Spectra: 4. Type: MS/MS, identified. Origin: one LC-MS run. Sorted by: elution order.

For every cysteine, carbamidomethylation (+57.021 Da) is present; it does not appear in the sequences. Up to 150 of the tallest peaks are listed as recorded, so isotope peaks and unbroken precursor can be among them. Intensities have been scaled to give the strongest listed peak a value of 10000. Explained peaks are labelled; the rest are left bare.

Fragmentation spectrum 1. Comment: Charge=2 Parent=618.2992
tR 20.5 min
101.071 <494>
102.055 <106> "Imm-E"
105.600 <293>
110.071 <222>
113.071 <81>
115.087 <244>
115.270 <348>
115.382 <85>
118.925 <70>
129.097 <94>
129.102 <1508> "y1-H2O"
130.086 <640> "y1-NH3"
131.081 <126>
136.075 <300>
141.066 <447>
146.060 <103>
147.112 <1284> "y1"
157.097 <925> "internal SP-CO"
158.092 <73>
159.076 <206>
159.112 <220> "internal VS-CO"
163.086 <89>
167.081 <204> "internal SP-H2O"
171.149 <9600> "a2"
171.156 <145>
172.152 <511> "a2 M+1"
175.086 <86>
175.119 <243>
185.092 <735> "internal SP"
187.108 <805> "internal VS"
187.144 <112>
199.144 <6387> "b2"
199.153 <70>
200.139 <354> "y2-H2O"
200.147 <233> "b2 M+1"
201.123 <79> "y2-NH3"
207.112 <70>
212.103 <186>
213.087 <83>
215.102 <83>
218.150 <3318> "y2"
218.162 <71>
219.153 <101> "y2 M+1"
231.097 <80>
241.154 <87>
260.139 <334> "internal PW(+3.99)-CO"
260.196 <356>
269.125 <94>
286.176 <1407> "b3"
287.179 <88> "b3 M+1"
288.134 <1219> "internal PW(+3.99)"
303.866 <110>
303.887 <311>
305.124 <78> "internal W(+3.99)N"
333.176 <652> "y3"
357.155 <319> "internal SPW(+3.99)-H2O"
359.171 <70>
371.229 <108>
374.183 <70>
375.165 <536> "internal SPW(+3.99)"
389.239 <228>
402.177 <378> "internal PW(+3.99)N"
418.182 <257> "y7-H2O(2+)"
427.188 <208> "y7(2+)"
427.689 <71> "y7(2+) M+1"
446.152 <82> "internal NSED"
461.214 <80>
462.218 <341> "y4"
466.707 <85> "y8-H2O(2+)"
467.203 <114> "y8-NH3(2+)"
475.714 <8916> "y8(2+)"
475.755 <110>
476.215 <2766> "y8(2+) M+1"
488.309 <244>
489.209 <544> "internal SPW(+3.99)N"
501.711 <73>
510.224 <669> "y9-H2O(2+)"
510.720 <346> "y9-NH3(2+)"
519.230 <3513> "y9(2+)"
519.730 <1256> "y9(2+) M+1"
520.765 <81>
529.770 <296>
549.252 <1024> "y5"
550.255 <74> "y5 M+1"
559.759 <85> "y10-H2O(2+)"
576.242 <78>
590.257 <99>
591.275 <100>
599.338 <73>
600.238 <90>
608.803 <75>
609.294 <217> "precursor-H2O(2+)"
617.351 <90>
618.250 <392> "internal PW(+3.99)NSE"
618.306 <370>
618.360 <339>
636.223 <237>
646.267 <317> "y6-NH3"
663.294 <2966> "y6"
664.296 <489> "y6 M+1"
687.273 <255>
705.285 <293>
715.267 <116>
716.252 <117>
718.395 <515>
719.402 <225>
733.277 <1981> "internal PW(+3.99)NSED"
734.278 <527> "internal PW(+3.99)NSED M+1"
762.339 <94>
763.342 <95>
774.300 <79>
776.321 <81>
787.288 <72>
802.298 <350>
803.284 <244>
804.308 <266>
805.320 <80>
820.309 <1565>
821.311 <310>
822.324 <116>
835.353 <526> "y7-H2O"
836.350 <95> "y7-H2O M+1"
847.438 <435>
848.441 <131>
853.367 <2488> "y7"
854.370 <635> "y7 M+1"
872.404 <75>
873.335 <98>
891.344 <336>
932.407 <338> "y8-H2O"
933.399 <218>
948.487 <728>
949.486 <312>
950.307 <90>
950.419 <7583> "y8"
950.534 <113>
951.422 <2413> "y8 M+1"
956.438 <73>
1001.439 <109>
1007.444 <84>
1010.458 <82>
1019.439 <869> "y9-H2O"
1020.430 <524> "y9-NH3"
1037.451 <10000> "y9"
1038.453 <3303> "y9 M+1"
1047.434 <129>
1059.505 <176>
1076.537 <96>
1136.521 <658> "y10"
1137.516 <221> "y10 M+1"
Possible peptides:
* VVSPW(+3.99)NSEDAK - very likely
Modifications: oxidation to kynurenine on W5
Precursor mass error: +0.7 ppm
Explained intensity: 84%

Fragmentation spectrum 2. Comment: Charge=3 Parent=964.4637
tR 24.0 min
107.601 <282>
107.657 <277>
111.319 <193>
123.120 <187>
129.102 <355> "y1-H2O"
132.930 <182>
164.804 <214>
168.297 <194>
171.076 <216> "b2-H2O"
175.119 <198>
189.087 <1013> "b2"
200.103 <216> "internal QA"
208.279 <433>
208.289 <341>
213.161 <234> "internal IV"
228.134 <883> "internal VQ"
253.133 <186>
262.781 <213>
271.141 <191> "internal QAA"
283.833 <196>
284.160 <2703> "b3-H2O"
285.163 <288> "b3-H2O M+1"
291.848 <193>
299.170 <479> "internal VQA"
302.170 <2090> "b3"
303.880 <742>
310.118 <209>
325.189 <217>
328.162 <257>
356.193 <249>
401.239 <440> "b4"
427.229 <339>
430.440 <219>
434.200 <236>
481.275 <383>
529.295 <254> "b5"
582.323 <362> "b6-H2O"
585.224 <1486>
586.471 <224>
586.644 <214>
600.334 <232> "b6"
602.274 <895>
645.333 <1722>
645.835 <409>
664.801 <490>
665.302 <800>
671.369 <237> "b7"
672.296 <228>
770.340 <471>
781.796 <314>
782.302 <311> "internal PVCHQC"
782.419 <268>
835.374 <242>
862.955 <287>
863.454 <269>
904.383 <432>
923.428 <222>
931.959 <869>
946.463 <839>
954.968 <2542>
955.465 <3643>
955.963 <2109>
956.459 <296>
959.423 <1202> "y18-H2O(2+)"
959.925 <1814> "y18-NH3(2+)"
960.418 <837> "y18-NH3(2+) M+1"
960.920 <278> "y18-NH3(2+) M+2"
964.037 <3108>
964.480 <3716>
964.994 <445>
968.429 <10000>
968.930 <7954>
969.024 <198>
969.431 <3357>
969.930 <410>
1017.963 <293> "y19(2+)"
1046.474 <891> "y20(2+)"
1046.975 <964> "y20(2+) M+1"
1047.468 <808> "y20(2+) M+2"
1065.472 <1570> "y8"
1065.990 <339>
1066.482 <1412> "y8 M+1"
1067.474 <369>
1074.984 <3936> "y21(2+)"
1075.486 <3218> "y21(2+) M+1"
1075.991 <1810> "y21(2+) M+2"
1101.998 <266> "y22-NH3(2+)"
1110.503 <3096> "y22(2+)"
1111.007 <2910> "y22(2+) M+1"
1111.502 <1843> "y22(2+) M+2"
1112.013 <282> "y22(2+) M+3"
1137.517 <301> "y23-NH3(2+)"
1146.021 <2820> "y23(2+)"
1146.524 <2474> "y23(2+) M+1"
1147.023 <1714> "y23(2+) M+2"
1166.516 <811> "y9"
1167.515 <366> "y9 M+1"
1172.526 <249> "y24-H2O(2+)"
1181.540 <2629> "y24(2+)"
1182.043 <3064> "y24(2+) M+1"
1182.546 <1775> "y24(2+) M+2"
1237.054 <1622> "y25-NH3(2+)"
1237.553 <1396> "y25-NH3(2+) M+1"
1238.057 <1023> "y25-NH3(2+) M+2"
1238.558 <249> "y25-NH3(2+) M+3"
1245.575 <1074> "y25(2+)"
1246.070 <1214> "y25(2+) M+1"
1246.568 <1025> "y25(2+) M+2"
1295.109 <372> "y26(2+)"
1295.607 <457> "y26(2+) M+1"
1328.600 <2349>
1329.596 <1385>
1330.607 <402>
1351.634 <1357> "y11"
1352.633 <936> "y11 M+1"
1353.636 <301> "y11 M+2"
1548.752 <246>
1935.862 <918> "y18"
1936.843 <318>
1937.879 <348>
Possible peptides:
* TSIVQAAAGGVPGGGSNN(+0.98)GKTPVCHQCHK picked at isotope +1 - very likely
* TSIVQAAAGGVPGGGSN(+0.98)NGKTPVCHQCHK picked at isotope +1 - long shot
Modifications: deamidation on N18
Explained intensity: 52%

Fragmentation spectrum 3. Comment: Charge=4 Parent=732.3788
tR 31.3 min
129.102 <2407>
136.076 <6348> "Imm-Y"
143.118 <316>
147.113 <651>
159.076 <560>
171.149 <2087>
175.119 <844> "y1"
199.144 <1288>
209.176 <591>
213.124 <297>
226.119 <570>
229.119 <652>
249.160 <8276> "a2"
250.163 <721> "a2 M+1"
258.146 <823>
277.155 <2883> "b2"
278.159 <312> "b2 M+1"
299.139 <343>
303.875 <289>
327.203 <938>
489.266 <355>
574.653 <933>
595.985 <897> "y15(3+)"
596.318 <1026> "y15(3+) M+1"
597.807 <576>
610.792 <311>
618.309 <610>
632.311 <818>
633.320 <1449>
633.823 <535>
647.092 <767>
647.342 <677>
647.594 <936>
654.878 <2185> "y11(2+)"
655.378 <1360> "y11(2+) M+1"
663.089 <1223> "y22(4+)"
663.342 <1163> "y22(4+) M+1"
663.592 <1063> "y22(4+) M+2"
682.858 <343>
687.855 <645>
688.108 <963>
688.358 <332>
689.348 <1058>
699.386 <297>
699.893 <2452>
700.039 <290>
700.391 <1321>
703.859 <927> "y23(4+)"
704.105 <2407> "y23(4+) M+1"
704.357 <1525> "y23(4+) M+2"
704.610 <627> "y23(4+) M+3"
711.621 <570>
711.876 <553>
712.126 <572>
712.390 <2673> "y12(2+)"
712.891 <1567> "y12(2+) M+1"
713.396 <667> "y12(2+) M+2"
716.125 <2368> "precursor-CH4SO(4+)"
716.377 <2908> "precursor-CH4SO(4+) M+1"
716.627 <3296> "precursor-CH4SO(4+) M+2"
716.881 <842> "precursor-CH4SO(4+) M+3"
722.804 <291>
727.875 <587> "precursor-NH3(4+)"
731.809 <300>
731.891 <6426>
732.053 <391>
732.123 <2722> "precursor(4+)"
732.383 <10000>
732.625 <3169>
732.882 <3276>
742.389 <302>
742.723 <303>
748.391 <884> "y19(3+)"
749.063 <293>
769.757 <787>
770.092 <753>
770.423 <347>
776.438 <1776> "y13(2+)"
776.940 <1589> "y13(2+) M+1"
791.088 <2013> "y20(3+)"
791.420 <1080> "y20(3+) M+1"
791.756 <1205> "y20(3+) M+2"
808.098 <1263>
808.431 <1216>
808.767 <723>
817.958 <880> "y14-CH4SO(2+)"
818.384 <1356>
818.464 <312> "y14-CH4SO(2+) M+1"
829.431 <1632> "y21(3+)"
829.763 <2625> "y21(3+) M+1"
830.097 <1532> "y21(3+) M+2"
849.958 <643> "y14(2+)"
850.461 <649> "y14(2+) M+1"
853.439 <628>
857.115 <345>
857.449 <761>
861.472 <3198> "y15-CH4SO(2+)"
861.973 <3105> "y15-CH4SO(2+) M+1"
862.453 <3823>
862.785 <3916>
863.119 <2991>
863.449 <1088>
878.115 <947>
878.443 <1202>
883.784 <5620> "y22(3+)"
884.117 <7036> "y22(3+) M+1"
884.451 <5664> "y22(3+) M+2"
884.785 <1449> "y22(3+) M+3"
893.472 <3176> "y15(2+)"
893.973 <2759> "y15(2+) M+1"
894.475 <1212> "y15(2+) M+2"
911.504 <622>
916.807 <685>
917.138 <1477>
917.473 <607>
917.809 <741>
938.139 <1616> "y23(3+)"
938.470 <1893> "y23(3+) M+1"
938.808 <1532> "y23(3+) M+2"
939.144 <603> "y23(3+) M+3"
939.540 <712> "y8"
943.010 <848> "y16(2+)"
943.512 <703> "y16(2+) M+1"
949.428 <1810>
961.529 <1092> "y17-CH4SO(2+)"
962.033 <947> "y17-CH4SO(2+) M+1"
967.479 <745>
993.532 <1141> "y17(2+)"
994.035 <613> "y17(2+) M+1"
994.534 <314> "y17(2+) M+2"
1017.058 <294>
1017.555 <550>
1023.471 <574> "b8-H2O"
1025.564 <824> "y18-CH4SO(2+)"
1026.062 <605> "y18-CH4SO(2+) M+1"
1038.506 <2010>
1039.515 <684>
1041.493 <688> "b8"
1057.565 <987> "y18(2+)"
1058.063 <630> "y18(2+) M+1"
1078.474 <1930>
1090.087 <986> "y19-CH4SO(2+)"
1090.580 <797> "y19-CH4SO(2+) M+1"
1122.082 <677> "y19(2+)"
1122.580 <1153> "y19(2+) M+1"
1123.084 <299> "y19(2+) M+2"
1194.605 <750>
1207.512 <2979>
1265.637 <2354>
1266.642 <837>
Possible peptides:
* LYYDKEQTVSM(+15.99)KDNVRPLQQLGQR picked at isotope +1 - near certain
Modifications: oxidation on M11
Explained intensity: 56%

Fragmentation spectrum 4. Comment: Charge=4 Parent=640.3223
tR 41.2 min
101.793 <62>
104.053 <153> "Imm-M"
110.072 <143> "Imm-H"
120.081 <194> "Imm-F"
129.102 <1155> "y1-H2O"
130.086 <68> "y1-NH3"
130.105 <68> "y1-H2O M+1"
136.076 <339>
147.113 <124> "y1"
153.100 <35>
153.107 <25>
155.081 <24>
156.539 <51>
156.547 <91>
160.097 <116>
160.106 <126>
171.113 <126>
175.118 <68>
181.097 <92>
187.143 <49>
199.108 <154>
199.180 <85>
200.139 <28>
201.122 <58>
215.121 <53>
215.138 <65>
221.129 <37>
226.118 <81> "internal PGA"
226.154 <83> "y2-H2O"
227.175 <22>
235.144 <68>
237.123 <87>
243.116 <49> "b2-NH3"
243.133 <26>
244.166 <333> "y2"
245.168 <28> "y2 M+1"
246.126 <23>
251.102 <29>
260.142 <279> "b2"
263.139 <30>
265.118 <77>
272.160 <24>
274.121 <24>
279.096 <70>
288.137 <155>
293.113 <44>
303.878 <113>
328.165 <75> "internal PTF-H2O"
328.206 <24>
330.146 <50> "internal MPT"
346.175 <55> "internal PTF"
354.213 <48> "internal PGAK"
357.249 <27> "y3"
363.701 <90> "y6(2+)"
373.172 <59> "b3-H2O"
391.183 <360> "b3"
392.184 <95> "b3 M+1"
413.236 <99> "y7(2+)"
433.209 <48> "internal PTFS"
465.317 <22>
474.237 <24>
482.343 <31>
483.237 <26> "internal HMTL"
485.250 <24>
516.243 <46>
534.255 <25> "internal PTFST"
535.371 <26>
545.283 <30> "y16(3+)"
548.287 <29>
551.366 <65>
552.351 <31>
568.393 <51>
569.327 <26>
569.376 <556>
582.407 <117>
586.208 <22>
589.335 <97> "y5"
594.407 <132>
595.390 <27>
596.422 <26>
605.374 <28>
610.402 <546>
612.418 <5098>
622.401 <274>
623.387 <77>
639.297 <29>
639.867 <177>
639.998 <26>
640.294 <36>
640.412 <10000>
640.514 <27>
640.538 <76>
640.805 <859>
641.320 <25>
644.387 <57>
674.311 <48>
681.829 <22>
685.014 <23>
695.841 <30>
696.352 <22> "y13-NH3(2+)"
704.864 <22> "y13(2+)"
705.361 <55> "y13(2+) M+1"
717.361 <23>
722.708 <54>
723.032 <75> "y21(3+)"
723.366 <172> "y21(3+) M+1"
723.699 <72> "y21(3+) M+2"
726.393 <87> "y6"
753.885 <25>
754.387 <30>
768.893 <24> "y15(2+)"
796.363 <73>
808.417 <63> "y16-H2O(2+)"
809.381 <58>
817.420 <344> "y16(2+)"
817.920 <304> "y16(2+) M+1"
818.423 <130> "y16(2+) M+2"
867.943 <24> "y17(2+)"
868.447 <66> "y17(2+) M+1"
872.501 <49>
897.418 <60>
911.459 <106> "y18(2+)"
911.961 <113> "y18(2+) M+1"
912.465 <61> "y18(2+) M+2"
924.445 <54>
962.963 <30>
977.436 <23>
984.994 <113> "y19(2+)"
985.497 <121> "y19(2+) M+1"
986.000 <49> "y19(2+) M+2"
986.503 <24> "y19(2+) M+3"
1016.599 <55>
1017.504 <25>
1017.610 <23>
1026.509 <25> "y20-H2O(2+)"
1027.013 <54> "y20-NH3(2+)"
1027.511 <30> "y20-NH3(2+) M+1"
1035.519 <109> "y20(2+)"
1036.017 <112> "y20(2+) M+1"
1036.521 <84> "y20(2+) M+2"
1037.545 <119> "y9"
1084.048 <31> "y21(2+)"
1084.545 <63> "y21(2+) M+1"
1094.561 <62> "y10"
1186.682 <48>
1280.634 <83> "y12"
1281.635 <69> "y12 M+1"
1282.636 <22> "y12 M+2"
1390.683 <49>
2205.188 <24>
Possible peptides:
* MKMPTFSTPGAKGEGPDVHMTLPK picked at isotope +1 - near certain
Modifications: none
Explained intensity: 24%

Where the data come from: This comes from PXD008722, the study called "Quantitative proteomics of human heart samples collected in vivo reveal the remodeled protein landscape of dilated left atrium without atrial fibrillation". The sample was sourced from Homo sapiens. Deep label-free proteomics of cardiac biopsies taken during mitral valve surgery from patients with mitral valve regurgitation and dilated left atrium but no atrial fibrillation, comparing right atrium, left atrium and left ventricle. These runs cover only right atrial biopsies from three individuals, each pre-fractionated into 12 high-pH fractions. Experimental condition: material: right atrium biopsy; clinical group: mitral valve regurgitation; fraction: 5. Proteins were cut into peptides with trypsin. Acquisition details: instrument Q Exactive, fragmentation HCD.